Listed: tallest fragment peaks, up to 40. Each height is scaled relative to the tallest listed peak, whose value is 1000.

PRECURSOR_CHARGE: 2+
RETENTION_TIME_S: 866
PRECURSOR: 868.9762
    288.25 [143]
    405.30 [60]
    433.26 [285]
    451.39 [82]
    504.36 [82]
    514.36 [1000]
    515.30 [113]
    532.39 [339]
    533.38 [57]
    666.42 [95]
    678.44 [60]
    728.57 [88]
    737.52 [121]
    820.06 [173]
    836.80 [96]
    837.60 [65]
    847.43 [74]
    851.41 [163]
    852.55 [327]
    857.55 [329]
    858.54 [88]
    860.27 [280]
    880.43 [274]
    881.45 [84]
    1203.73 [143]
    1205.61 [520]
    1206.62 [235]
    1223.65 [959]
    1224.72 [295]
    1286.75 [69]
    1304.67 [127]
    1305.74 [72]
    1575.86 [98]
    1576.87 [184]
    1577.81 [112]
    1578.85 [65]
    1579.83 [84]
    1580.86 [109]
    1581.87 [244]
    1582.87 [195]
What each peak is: 288.25 [y2] | 880.43 [y8] | 1205.61 [y11] | 1304.67 [y12] | 433.26 [b1] | 532.39 [b2] | 728.57 [b4] | 857.55 [b5] | 1223.65 [b9] | 1286.75 [y12-H2O] | 405.30 [a1] | 504.36 [a2] | 514.36 [y4 or b2-H2O] | 860.27 [parent-H2O++] | 533.38 [b2 13C] | 858.54 [b5 13C] | 881.45 [y8 13C] | 1224.72 [b9 13C] | 1305.74 [y12 13C]
Suggested sequence: (+304.21)-QVPVEPGPDPELR
Confidence: confident, 99%
PTMs: a TMTpro tag on the N-terminus
Formula: C71[13C]7H126N18[15N]2O24
Theoretical neutral mass: 1735.9429 Da
Error: -2.9 ppm
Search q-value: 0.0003
Source protein: Reduced folate transporter (SLC19A1, P41440)
Protein's organism: Homo sapiens

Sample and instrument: Derived from Homo sapiens. Trypsin digestion with RapiGest, TMTpro 16plex labelling, C18 SPE, Accucore150 column 180 min gradient, Orbitrap Fusion Lumos, MS3 TMT with real-time search. Experimental condition: strain: HEK293T; material: cultured cells; extract: AHA-labelled newly synthesized proteins, streptavidin enrichment. Enzymatic digestion was performed using trypsin. Mass spectrometer Orbitrap Fusion Lumos, fragmentation CID. The fragment scans are low resolution (about ±0.5 m/z).